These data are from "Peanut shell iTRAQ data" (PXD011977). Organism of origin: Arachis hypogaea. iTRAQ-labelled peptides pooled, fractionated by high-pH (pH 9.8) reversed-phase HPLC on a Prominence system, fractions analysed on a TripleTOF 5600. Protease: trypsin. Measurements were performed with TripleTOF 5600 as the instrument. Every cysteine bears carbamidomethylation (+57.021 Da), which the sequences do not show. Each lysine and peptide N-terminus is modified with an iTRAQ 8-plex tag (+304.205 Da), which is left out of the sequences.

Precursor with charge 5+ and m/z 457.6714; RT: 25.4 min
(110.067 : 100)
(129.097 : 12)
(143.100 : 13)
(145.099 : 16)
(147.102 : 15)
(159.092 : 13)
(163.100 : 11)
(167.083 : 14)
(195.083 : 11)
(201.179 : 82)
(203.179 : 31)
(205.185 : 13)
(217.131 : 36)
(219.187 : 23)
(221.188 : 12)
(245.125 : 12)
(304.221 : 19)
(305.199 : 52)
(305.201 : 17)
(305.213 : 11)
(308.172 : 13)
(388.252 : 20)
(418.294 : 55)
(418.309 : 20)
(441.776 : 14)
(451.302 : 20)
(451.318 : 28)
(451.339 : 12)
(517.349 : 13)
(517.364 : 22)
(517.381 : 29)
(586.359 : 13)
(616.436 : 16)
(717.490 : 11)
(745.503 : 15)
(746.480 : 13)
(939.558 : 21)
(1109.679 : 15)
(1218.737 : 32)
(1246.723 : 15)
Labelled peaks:
y1: 451.318
b1: 418.294
b2: 517.364
b3: 616.436
b5++: 441.776
b6: 939.558
b8: 1109.679
b9: 1246.723
HGL internal: 308.172
whole tag: 305.213
Leading candidate: LVVEHGLGHLPFTEK (99%)
Elemental formula: C92[13C]14H170N26[15N]2O27
Calculated mass: 2283.3201 Da
Explained intensity: 23%
Neutral mass: 2283.321 Da
Order taken from the database: E4-H5, L7-G8, L10-E14